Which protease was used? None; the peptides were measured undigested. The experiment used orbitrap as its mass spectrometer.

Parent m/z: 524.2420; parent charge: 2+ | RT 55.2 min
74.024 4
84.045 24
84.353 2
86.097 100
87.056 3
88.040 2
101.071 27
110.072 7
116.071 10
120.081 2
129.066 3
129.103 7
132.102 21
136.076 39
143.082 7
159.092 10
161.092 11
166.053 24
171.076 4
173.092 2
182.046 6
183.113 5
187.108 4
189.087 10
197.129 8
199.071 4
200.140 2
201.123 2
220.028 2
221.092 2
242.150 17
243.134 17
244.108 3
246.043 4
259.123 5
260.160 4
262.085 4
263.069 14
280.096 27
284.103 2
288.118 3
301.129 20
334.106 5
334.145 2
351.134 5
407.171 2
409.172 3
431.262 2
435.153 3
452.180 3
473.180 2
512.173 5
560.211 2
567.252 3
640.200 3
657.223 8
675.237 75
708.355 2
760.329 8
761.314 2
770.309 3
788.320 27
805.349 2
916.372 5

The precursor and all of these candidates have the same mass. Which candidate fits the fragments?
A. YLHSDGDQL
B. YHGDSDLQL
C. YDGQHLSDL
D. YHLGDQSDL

Answer: B

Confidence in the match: high
Peaks accounted for: 84.045 [immonium Q-NH3] | 86.097 [immonium L/I] | 88.040 [immonium D] | 101.071 [immonium Q] | 110.072 [immonium H] | 132.102 [y1] | 136.076 [immonium Y] | 242.150 [y2-H2O] | 243.134 [y2-NH3] | 260.160 [y2] | 301.129 [b2] | 473.180 [b4] | 560.211 [b5] | 657.223 [b6-H2O] | 675.237 [b6] | 760.329 [a7] | 770.309 [b7-H2O] | 788.320 [b7] | 916.372 [b8]